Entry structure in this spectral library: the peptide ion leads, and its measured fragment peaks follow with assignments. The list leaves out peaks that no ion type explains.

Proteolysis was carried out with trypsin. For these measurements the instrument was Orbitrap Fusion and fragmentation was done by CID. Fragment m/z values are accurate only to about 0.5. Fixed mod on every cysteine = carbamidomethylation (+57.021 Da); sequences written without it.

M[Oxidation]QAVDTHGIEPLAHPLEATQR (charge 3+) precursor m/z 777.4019
276.23	22	b2
303.13	12	y2
400.44	11	b7(2+)
404.14	12	y3
604.21	10	y5
681.44	35	y12(2+)
717.28	11	y6
759.18	44	b14(2+)
766.53	31	y14(2+)
814.41	100	y7
815.41	21	y7 13C
835.10	20	y15(2+)
943.04	24	y17(2+)
951.34	16	y8 or b9-18
992.60	23	y18(2+)
1028.52	33	y19(2+)
1098.51	23	b10
1099.43	15	b10 13C
Reliability: 99%

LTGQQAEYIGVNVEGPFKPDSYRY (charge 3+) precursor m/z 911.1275
400.35	8	b4
528.17	6	b5
588.32	19	y4
589.24	8	y4 13C
615.46	20	y10(2+)
711.41	11	b7-17
729.46	21	y12(2+)
786.44	13	y13(2+)
800.30	18	y6
801.26	8	y6 13C
836.20	10	y14(2+)
864.60	100	y15(2+)
873.54	13	y23(3+) or b8-18
874.37	21	b8-17
891.39	7	b8
902.46	12	b17(2+)
921.27	11	y16(2+)
1002.85	54	y17(2+)
1067.31	61	y18(2+)
1102.76	78	y19(2+)
1160.64	7	b11
1166.86	42	y20(2+)
1229.49	9	y10
1502.79	5	b14
Reliability: 99%